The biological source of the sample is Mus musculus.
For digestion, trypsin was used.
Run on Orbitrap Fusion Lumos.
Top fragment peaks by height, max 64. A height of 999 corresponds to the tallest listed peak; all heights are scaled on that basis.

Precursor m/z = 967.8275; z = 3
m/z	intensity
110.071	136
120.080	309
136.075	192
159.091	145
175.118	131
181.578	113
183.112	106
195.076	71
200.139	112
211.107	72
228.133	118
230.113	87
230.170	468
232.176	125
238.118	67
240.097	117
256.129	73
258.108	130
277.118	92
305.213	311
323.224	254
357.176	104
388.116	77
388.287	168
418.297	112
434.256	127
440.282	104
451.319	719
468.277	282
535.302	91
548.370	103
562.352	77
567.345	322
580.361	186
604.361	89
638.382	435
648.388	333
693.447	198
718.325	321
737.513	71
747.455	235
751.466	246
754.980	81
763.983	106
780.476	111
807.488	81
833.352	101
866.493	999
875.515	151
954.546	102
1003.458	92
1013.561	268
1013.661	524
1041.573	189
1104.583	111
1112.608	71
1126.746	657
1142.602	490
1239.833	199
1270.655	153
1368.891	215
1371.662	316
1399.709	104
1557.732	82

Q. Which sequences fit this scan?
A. (+304.21)-YVALDFEQEM(+15.99)ATAASSSSLEK(+304.21) (confidence 99%)

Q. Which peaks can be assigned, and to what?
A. 120.08 -> imm(F) | 136.08 -> imm(Y) | 230.11 -> internal AAS | 240.10 -> internal EQ-18 | 258.11 -> internal EQ | 277.12 -> internal FE | 305.21 -> whole tag | 434.26 -> y5^2 | 440.28 -> a1 | 451.32 -> y1 | 468.28 -> b1 | 562.35 -> y2-18 | 567.35 -> b2 | 580.36 -> y2 | 638.38 -> b3 | 693.45 -> y3 | 751.47 -> b4 | 780.48 -> y4 | 866.49 -> b5 | 954.55 -> y6 | 1013.56 -> b6 | 1041.57 -> y7 | 1112.61 -> y8 | 1142.60 -> b7 | 1270.66 -> b8 | 1399.71 -> b9

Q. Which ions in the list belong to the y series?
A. y1, y2, y3, y4, y5, y6, y7 and y8.

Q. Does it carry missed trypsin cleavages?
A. The peptide contains none.

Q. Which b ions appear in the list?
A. b1, b2, b3, b4, b5, b6, b7, b8 and b9.

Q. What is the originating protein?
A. Actin, cytoplasmic 2 (Actg1, P63260), residues 218 to 238 (not unique: other genes encoding it, 1).